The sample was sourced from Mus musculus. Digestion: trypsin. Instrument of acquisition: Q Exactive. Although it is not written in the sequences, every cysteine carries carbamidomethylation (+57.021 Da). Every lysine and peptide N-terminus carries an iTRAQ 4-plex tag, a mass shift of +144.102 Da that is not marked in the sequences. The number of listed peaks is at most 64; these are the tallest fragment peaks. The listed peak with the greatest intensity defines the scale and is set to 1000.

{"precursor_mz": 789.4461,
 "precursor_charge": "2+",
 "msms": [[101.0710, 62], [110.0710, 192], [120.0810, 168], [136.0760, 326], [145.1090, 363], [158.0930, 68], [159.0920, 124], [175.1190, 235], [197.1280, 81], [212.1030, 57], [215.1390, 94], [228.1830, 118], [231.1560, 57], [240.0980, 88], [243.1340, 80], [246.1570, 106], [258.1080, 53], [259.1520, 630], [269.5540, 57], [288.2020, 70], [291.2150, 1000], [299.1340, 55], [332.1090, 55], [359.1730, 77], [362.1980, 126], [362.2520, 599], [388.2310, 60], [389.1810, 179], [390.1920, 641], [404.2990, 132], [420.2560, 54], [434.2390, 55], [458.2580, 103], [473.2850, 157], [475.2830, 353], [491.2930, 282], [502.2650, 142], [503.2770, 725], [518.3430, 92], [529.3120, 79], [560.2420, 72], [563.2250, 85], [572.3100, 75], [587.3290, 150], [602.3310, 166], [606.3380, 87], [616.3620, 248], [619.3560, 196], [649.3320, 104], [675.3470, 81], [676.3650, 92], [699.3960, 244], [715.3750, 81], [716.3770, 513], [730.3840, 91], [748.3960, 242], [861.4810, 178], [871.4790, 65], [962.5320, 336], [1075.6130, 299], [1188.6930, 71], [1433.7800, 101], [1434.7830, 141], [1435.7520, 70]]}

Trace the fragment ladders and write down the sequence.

The precursor is at m/z 789.4461, its charge is 2+, and its neutral mass is 1576.878 Da.

In the y series, reading runs from the C-terminus and begins at water plus a proton (19.018):
y1 291.2150: +272.1972 = K(+144.10)
y2 362.2520: +71.0370 = A
y3 491.2930: +129.0410 = E
y4 619.3560: +128.0630 = Q
y5 748.3960: +129.0400 = E
y6 861.4810: +113.0850 = L/I
y7 962.5320: +101.0510 = T
y8 1075.6130: +113.0810 = L/I
y9 1188.6930: +113.0800 = L/I
Spacing between the final y ion and MH+: 389.19 = a gap that could be M + N, after taking off the terminal +144.10

b series read N-terminus first; origin at a proton (1.007):
b1 259.1520: +258.1447 = N with the terminal +144.10
b2 390.1920: +131.0400 = M
b3 503.2770: +113.0850 = L/I
b4 616.3620: +113.0850 = L/I

The sequence assigned to this spectrum is NMLLTLEQEAK, and its computed mass is 1576.874 Da. The masses do not tell L from I, so that choice is not read from the ladders.

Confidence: almost certain
Fragment annotation: 101.0710 = immonium Q; 145.1090 = whole tag; 197.1280 = int LT-18; 215.1390 = int LT; 231.1560 = a1; 240.0980 = int EQ-18; 243.1340 = int LE; 258.1080 = int EQ; 259.1520 = b1; 291.2150 = y1; 362.1980 = a2; 362.2520 = y2; 390.1920 = b2; 473.2850 = y3-18; 475.2830 = a3; 491.2930 = y3; 503.2770 = b3; 602.3310 = y4-17; 616.3620 = b4; 619.3560 = y4; 699.3960 = b5-18; 730.3840 = y5-18; 748.3960 = y5; 861.4810 = y6; 962.5320 = y7; 1075.6130 = y8; 1188.6930 = y9